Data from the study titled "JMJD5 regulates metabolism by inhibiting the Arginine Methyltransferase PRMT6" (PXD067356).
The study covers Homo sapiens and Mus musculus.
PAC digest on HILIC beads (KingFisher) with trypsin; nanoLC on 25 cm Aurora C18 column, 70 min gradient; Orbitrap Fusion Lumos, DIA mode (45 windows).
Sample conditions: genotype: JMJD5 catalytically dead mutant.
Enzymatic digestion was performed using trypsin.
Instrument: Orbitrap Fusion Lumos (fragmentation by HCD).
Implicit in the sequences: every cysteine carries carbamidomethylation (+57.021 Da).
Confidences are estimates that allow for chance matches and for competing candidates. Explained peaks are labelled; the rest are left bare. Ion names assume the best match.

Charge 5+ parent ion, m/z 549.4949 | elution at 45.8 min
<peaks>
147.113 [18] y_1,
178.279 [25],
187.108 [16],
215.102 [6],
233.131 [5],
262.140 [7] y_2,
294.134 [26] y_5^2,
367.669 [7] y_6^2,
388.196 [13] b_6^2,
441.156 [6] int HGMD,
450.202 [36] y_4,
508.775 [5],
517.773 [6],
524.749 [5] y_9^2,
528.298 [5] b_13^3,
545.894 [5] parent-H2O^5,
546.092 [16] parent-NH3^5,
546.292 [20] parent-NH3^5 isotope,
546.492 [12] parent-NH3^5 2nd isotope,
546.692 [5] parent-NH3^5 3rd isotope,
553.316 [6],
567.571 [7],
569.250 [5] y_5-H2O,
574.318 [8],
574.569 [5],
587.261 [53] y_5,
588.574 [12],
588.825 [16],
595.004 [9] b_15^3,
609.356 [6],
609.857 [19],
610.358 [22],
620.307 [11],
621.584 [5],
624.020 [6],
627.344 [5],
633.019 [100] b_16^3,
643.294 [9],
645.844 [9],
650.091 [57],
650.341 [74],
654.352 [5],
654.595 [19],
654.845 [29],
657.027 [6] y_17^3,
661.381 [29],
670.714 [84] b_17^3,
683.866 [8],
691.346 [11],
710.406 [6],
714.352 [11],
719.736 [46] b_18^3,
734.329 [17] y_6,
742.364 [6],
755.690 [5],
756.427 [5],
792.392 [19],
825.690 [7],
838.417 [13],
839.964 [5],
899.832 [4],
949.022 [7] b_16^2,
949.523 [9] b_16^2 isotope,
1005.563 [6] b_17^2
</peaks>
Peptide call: FREGERPSLRLQLLSNLFHGMDK
Confidence: probable
Other possibilities: none
Chemical formula: C121H195N37O34S
Calculated mass: 2742.4388 Da
Error: -0.2 ppm
Intensity explained: 50%
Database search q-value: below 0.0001
Neutral mass: 2742.438 Da
Order not shown by the fragments: F1-R6, P7-L13, G20-M21